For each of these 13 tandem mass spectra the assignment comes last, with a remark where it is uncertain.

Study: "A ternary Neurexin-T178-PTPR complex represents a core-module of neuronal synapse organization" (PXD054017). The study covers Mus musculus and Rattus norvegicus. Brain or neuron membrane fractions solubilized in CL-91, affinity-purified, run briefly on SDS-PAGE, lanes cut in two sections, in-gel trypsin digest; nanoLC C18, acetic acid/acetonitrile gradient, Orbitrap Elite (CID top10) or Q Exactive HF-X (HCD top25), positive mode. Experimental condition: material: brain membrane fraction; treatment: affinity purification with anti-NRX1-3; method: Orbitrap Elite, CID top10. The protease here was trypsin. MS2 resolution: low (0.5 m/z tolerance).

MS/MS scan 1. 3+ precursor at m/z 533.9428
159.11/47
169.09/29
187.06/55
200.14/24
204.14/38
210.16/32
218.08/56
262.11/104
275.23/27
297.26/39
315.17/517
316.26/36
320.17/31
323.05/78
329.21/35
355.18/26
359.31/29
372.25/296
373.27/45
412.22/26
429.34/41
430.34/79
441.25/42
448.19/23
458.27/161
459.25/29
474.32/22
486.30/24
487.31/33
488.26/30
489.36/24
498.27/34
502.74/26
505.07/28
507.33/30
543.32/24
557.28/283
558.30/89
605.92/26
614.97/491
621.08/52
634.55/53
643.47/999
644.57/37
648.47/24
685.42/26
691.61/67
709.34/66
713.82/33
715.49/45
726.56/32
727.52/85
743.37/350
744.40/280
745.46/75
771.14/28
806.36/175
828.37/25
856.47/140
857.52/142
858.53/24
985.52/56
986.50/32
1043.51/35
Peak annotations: 218.08: y2, 315.17: y3, 430.34: y4, 558.30: y5, 857.52: y7, 1043.51: y8, 329.21: b3, 458.27: b4, 557.28: b5, 743.37: b6, 372.25: b6++, 856.47: b7, 643.47: b10++, 727.52: b12++, 200.14: y2-H2O, 297.26: y3-H2O, 412.22: y4-H2O, 159.11: immonium W, 459.25: b4 isotope, 858.53: y7 isotope
Suggested sequence: RGDEVWIE[Carbamidomethyl]KDPAK - doubtful / RGDEVWIEK[Carbamidomethyl]DPAK - doubtful / RGDEVWIEKD[Carbamidomethyl]PAK - doubtful

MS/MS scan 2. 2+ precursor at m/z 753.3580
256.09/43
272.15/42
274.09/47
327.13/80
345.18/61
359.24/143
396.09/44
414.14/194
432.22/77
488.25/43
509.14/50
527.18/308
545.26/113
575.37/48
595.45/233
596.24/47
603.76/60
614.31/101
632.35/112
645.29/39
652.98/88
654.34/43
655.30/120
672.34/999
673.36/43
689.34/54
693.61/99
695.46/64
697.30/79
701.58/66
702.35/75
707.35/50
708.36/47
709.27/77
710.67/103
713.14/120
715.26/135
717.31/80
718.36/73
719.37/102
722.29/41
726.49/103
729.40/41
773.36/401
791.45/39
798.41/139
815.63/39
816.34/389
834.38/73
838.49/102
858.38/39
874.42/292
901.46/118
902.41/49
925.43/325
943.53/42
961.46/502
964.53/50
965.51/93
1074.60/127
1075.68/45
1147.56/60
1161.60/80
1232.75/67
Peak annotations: 272.15: y2, 359.24: y3, 488.25: y4, 575.37: y5, 672.34: y6, 773.36: y7, 874.42: y8, 961.46: y9, 1074.60: y10, 1161.60: y11, 1232.75: y12, 274.09: b2, 345.18: b3, 432.22: b4, 545.26: b5, 632.35: b6, 834.38: b8, 1147.56: b11, 654.34: y6-H2O, 655.30: y6-NH3, 943.53: y9-H2O, 256.09: b2-H2O, 327.13: b3-H2O, 414.14: b4-H2O, 527.18: b5-H2O, 614.31: b6-H2O, 715.26: b7-H2O, 816.34: b8-H2O, 673.36: y6 isotope, 1075.68: y10 isotope
Suggested sequence: [Carbamidomethyl]-DTASLSTTPSESPR - tentative / D[Carbamidomethyl]TASLSTTPSESPR - doubtful

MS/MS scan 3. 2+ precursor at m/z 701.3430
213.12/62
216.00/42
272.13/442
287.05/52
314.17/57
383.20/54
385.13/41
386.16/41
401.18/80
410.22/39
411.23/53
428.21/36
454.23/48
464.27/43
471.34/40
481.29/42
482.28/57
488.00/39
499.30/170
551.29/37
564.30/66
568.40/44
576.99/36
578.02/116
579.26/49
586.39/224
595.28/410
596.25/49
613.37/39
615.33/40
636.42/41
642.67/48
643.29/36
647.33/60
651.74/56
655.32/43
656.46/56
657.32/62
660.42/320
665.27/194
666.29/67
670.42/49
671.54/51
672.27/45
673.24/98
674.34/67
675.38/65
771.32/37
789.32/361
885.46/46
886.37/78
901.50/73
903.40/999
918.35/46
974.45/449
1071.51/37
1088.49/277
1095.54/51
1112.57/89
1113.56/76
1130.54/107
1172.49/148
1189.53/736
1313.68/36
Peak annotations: 272.13: y2, 383.20: y3, 660.42: y5, 789.32: y6, 903.40: y7, 974.45: y8, 1088.49: y9, 1189.53: y10, 213.12: b2, 314.17: b3, 428.21: b4, 499.30: b5, 613.37: b6, 1130.54: b10, 771.32: y6-H2O, 885.46: y7-H2O, 886.37: y7-NH3, 1071.51: y9-NH3, 1172.49: y10-NH3, 586.39: y10-H2O++, 410.22: b4-H2O, 411.23: b4-NH3, 481.29: b5-H2O, 482.28: b5-NH3, 1112.57: b10-H2O, 471.34: a5, 595.28: y10++ or b6-H2O
Suggested sequence: VITNANENYE[Dehydrated]PR - tentative / VITNANE[Dehydrated]NYEPR - doubtful

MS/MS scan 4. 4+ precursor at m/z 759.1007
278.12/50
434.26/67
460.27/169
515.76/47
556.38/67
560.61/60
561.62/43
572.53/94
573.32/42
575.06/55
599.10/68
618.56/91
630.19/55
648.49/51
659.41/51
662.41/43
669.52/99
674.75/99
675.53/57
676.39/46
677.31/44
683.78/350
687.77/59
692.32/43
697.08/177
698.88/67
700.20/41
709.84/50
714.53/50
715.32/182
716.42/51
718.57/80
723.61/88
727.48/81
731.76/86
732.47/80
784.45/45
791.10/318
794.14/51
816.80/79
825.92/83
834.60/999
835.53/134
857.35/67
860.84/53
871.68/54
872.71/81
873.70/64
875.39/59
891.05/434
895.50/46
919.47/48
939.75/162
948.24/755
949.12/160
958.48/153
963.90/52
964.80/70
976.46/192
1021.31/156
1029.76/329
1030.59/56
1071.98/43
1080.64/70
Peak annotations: 648.49: y5, 697.08: y12++, 791.10: y14++, 834.60: y15++, 891.05: y16++, 948.24: y17++, 1029.76: y18++, 715.32: b7, 875.39: b8, 976.46: b9, 683.78: b12++, 727.48: b13++, 857.35: b8-H2O, 958.48: b9-H2O, 716.42: b7 isotope
Suggested sequence: TPQN[Deamidated]SADC[Carbamidomethyl]TYNLSSTLTLTSTQYNSHK - tentative / TPQ[Deamidated]NSADC[Carbamidomethyl]TYNLSSTLTLTSTQYNSHK - doubtful

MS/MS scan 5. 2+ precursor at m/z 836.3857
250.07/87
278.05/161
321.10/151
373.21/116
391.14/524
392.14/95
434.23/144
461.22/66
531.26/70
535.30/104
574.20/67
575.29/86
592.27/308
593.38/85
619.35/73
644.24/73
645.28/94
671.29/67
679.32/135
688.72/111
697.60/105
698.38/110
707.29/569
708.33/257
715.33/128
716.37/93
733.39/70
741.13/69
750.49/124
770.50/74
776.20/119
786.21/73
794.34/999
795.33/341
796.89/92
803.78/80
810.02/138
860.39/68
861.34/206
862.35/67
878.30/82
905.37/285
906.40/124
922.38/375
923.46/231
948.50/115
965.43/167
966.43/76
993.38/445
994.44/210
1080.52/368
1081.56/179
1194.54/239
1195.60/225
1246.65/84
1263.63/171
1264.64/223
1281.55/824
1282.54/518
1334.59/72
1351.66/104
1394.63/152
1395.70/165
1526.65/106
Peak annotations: 707.29: y6, 794.34: y7, 922.38: y8, 993.38: y9, 1080.52: y10, 1194.54: y11, 1281.55: y12, 1394.63: y13, 278.05: b2, 391.14: b3, 592.27: b5, 679.32: b6, 878.30: b8, 965.43: b9, 905.37: y8-NH3, 1263.63: y12-H2O, 770.50: y14-H2O++, 373.21: b3-H2O, 461.22: b4-NH3, 574.20: b5-H2O, 733.39: b7-NH3, 860.39: b8-H2O, 861.34: b8-NH3, 250.07: a2, 575.29: y5-H2O or b5-NH3, 392.14: b3 isotope, 708.33: y6 isotope, 795.33: y7 isotope, 862.35: b8-NH3 isotope, 906.40: y8-NH3 isotope, 923.46: y8 isotope, 966.43: b9 isotope, 994.44: y9 isotope, 1081.56: y10 isotope, 1195.60: y11 isotope, 1282.54: y12 isotope, 1395.70: y13 isotope
Suggested sequence: NYISNSAQSNGT[Formyl]LM[Oxidation]K - fairly confident

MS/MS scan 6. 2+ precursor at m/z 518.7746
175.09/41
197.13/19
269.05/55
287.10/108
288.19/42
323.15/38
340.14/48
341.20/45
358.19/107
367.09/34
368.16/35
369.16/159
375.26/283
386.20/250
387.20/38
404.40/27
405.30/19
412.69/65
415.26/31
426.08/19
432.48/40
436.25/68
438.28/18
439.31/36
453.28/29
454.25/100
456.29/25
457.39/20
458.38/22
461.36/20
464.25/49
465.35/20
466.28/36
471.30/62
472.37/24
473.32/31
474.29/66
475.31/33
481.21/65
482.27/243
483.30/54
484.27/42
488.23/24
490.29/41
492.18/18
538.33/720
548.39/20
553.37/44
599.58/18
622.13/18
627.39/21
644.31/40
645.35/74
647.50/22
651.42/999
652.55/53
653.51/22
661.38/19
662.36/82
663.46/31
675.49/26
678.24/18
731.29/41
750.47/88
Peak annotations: 175.09: y1, 288.19: y2, 375.26: y3, 538.33: y4, 651.42: y5, 750.47: y6, 287.10: b3, 386.20: b4, 662.36: b6, 269.05: b3-H2O, 368.16: b4-H2O, 369.16: b4-NH3, 481.21: b5-H2O, 482.27: b5-NH3, 644.31: b6-H2O, 645.35: b6-NH3, 731.29: b7-H2O, 471.30: a5, 358.19: y3-NH3 or a4, 387.20: b4 isotope, 483.30: b5-NH3 isotope, 652.55: y5 isotope, 663.46: b6 isotope
Suggested sequence: N[Deamidated]GNVLYSIR - fairly confident

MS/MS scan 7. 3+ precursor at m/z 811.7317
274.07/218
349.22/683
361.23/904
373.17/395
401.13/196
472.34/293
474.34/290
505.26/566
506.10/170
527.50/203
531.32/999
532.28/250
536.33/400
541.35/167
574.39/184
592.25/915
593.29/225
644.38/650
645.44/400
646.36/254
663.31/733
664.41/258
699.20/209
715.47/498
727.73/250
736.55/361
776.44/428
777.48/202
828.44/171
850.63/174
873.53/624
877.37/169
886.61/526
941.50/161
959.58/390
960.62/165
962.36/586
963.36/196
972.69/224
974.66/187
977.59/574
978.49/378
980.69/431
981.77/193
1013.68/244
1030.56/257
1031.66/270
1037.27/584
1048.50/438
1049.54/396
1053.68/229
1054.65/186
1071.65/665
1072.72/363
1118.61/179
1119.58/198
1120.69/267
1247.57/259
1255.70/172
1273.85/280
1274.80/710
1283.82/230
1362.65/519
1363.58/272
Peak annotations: 361.23: y3, 474.34: y4, 531.32: y5, 644.38: y6, 715.47: y7, 873.53: y9, 974.66: y10, 1071.65: y11, 536.33: y11++, 736.55: y15++, 373.17: b3, 472.34: b4, 962.36: b8, 1247.57: b11, 1362.65: b12, 980.69: b19++, 1037.27: b20++, 527.50: y11-H2O++, 1255.70: y13-H2O, 972.69: y19-H2O++, 886.61: b17-H2O++, 274.07: b2 or y2, 532.28: y5 isotope, 963.36: b8 isotope, 1072.72: y11 isotope, 1363.58: b12 isotope
Suggested sequence: C[Carbamidomethyl]LVVC[Propionamide]DSNPTSDPTGTALGISVR - leaning

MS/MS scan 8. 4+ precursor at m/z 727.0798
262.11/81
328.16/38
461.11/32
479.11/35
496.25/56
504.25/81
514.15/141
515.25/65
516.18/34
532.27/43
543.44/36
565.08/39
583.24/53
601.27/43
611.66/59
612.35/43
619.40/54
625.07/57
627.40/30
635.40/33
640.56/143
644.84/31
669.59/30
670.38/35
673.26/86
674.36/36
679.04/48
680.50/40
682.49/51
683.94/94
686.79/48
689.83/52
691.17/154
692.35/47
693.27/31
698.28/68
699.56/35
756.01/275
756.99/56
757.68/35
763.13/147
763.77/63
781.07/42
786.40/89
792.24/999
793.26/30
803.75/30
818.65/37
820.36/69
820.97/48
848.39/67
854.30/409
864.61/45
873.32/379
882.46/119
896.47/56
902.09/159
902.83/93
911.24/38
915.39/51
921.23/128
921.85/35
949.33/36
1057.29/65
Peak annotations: 262.11: y2, 854.30: y7, 640.56: y12++, 756.01: y15++, 820.36: y16++, 763.13: y22+++, 792.24: y23+++, 873.32: y25+++, 949.33: b9, 514.15: b5-H2O, 683.94: y13++ or y5, 921.23: y27+++ or a9, 515.25: b5-H2O isotope
Suggested sequence: [Carbamidomethyl]-SGSGWSSSRGPYESGSGHSSGLGHRESR - leaning

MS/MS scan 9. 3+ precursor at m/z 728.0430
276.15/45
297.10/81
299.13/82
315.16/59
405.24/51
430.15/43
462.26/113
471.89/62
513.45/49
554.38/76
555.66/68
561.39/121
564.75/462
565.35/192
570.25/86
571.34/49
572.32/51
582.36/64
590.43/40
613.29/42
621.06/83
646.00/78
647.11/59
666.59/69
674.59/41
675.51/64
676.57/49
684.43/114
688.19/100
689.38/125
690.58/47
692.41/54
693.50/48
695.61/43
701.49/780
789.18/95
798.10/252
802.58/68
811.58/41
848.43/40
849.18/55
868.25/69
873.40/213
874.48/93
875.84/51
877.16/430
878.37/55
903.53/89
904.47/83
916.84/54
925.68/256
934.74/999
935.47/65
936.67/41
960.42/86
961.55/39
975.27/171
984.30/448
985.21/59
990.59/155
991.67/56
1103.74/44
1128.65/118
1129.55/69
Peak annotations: 276.15: y2, 405.24: y3, 462.26: y4, 561.39: y5, 689.38: y6, 903.53: y8, 990.59: y9, 1103.74: y10, 621.06: y11++, 798.10: y15++, 848.43: y16++, 877.16: y17++, 934.74: y18++, 984.30: y19++, 315.16: b3, 430.15: b4, 471.89: b10++, 811.58: b16++, 789.18: y15-H2O++, 925.68: y18-H2O++, 975.27: y19-H2O++, 297.10: b3-H2O, 570.25: b6-H2O, 991.67: y9 isotope
Suggested sequence: NTVN[Deamidated]GTGTPVHISTLQVGETR - confident

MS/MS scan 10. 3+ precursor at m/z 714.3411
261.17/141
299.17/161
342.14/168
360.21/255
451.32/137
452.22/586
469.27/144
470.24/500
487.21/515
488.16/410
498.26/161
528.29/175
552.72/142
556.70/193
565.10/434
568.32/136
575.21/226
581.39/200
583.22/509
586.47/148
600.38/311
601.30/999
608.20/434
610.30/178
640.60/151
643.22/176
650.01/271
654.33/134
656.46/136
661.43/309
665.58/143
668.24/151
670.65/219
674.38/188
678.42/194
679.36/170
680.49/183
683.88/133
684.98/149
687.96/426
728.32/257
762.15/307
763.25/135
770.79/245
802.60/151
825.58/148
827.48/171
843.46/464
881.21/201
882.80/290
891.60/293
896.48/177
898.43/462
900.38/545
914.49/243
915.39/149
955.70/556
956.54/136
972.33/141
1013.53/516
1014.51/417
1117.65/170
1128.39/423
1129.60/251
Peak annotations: 452.22: y4, 581.39: y5, 728.32: y6, 900.38: y8, 1128.39: y10, 565.10: y10++, 770.79: y14++, 827.48: y15++, 891.60: y16++, 360.21: b3, 601.30: b5, 914.49: b8, 1013.53: b9, 881.21: b16++, 342.14: b3-H2O, 470.24: b4-H2O, 896.48: b8-H2O, 498.26: b9-H2O++, 650.01: y12++ or b12++, 843.46: b7 or y7, 915.39: b8 isotope
Suggested sequence: [Formyl]-TTEQLIEAVNNGDFEAYAK - leaning

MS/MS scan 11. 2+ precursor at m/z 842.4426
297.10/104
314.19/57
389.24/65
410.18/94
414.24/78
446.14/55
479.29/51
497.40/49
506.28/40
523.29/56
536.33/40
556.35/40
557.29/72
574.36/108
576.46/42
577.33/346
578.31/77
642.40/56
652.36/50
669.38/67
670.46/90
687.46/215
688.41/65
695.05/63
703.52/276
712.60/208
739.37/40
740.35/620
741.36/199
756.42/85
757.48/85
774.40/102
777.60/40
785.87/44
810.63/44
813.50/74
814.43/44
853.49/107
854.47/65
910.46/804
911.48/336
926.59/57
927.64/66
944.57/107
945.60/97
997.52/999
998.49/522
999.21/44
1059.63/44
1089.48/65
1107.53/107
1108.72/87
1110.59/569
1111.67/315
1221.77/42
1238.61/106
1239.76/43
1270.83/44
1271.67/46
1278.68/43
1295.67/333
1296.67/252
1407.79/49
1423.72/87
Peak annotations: 414.24: y4, 577.33: y5, 740.35: y6, 853.49: y7, 910.46: y8, 997.52: y9, 1110.59: y10, 1238.61: y11, 1295.67: y12, 1423.72: y13, 712.60: y13++, 785.87: y14++, 389.24: b3, 446.14: b4, 574.36: b5, 687.46: b6, 774.40: b7, 944.57: b9, 1107.53: b10, 1278.68: y12-NH3, 703.52: y13-H2O++, 556.35: b5-H2O, 557.29: b5-NH3, 669.38: b6-H2O, 670.46: b6-NH3, 756.42: b7-H2O, 813.50: b8-H2O, 926.59: b9-H2O, 927.64: b9-NH3, 1407.79: b13-NH3, 578.31: y5 isotope, 688.41: b6 isotope, 741.36: y6 isotope, 854.47: y7 isotope, 911.48: y8 isotope, 998.49: y9 isotope, 1108.72: b10 isotope, 1111.67: y10 isotope, 1239.76: y11 isotope, 1296.67: y12 isotope
Suggested sequence: LFQGQLSGLYYD[Dehydrated]GLK - fairly confident

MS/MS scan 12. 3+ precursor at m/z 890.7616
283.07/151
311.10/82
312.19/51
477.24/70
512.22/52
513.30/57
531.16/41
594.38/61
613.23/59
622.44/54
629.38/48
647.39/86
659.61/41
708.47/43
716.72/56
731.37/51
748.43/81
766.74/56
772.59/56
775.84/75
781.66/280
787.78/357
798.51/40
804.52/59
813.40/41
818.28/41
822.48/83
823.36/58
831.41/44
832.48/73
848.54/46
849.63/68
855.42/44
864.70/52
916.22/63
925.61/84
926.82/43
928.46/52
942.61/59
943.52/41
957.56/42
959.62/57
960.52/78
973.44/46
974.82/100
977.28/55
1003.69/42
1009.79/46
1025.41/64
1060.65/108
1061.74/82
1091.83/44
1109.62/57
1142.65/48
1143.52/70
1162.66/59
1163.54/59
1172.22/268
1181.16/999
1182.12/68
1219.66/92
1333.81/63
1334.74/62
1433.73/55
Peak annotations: 477.24: y4, 647.39: y6, 748.43: y7, 849.63: y8, 1060.65: y10, 1333.81: y13, 781.66: y15++, 974.82: y18++, 311.10: b2, 622.44: b5, 822.48: b7, 1109.62: b9, 629.38: y6-H2O, 731.37: y7-NH3, 831.41: y8-H2O, 832.48: y8-NH3, 959.62: y9-H2O, 960.52: y9-NH3, 1143.52: y11-H2O, 804.52: b7-H2O, 283.07: a2, 1061.74: y10 isotope, 1334.74: y13 isotope
Suggested sequence: YFPDVTVTWEVDGTT[Dehydrated]QTTGIENSK - doubtful / YFPDVTVTWEVDGT[Dehydrated]TQTTGIENSK - doubtful / YFPDVTVTWEVDGTTQT[Dehydrated]TGIENSK - doubtful / YFPDVTVTWEVD[Dehydrated]GTTQTTGIENSK - doubtful

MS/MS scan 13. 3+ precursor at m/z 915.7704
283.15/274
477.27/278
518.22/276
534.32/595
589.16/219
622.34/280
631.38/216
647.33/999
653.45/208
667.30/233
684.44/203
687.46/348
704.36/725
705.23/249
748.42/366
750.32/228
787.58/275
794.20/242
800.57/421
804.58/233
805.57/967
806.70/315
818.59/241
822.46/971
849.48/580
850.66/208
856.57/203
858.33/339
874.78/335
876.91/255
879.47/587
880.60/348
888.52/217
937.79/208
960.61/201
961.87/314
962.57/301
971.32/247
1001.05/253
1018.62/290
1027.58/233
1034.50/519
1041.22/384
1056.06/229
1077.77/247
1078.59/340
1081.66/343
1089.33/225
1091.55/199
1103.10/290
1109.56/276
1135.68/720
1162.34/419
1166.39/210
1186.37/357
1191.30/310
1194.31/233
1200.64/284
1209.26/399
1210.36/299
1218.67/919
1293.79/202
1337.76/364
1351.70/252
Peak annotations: 534.32: y4, 704.36: y6, 805.57: y7, 1034.50: y9, 1135.68: y10, 1293.79: y12, 962.57: y17++, 622.34: b5, 822.46: b7, 1109.56: b9, 1337.76: b11, 856.57: b15++, 971.32: b17++, 888.52: y8-H2O, 1103.10: y20-H2O++, 804.58: b7-H2O, 1091.55: b9-H2O, 1041.22: b19-H2O++, 283.15: a2, 647.33: y5 or y12++, 806.70: y7 isotope
Suggested sequence: YFPDVTVTWEVDGTTQTTGIE[Carbamidomethyl]NSK - doubtful